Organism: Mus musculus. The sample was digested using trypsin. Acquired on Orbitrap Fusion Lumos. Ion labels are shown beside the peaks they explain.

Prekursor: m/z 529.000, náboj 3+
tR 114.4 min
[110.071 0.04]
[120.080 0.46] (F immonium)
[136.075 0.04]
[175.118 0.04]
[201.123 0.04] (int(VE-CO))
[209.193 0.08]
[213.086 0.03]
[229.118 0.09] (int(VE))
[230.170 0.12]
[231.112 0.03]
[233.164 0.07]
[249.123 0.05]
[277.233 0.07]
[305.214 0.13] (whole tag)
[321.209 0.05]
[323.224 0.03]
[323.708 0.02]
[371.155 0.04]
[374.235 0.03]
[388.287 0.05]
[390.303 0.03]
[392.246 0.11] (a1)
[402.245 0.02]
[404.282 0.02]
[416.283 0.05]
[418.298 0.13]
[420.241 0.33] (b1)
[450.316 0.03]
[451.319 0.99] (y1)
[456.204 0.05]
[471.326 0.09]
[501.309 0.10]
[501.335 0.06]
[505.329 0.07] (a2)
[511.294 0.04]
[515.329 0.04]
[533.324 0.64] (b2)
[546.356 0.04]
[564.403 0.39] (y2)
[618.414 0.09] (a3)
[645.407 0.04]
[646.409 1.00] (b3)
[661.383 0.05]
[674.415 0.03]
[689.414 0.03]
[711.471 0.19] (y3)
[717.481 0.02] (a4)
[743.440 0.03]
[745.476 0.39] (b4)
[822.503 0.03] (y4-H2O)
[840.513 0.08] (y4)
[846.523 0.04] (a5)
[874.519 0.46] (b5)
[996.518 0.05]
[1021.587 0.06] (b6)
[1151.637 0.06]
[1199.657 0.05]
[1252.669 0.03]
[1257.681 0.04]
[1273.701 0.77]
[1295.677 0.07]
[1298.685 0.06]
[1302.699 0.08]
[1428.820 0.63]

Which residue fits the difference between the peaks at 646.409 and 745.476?
Observed 99.067, residue mass 99.068, matched to valine (V).

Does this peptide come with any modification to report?
Yes, it bears a TMTpro tag on the N-terminus and a TMTpro tag on K8.

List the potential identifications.
(+304.21)-DIIVEFIK(+304.21) (prob. 0.99)

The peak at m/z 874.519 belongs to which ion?
The peak at m/z 874.519 comes from b5, that is, the first 5 residues (DIIVE), charge 1+.